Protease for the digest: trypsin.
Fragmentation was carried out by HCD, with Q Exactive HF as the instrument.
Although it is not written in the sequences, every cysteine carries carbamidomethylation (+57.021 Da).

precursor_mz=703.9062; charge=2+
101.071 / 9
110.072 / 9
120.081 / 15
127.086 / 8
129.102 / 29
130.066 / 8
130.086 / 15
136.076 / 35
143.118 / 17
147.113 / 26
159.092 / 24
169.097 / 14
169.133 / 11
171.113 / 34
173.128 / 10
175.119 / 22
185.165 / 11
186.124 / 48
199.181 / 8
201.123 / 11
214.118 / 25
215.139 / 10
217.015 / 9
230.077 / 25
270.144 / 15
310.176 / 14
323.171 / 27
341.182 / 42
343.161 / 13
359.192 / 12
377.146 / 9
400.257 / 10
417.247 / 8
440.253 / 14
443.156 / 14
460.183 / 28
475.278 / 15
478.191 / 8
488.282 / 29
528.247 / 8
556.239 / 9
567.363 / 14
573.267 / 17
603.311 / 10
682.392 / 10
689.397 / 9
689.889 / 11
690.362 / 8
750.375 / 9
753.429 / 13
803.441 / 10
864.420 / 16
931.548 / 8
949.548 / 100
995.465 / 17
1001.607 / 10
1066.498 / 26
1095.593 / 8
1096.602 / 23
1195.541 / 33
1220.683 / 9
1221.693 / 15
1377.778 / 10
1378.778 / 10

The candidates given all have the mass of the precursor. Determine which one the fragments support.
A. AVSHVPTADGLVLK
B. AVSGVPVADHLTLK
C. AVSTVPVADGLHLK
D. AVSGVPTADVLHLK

AVSTVPVADGLHLK, candidate C. Matched b and y ions by option: 2 for A, 2 for B, 8 for C and 2 for D.

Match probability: 99%
Fragment annotation: 110.072: imm(H), 129.102: y1-H2O, 130.086: y1-NH3, 143.118: a2, 147.113: y1, 171.113: b2, 341.182: b4-H2O, 343.161: int. VADG, 359.192: b4, 440.253: b5-H2O, 475.278: y9++, 567.363: y5, 682.392: y6, 753.429: y7, 931.548: y9-H2O, 949.548: y9